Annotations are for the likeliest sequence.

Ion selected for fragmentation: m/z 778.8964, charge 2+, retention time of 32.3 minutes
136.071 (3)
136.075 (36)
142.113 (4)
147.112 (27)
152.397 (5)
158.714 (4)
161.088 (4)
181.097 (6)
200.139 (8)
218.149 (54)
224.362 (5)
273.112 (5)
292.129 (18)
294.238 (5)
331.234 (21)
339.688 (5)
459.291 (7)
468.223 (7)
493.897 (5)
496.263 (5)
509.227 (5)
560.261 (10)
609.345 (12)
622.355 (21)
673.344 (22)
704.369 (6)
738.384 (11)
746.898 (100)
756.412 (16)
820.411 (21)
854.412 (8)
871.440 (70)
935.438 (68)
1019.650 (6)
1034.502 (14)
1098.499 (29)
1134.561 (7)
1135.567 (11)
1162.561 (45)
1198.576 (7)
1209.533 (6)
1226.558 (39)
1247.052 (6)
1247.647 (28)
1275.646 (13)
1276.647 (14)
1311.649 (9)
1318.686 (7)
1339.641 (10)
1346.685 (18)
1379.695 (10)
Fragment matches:
mz,ion
147.11,y1
218.15,y2
331.23,y3
459.29,y4
622.36,y5
560.26,b4
673.34,b5
820.41,b6
935.44,b7
468.22,b7++
1098.50,b8
1226.56,b9
1339.64,b10
200.14,y2-H2O
496.26,b4-CH4SO
609.35,b5-CH4SO
756.41,b6-CH4SO
871.44,b7-CH4SO
1034.50,b8-CH4SO
1162.56,b9-CH4SO
1209.53,b9-NH3
1275.65,b10-CH4SO
1346.69,b11-CH4SO
1311.65,a10
746.90,parent-CH4SO++
292.13,int. YQ
136.08,imm Y
1276.65,b10-CH4SO iso1
Possible peptides:
#1 RM(ox)QQLFDYQIAK | confident
Chemical formula: C69H109N19O20S
Monoisotopic mass: 1555.7817 Da
Matched intensity: 82%
From protein: Membrane protein YfhO (Fjoh_2424, A5FH64)
Species: Flavobacterium johnsoniae
Order taken from the database: R1-Q4

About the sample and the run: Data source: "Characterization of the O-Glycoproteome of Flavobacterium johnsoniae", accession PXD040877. Source species: Flavobacterium johnsoniae UW101. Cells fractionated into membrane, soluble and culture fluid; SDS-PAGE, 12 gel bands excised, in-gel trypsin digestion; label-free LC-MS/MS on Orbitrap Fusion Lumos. Sample details: strain: UW101; extract: SDS-PAGE gel bands, trypsin digest. Digestion protease: trypsin. Note that the instrument was Orbitrap Fusion Lumos.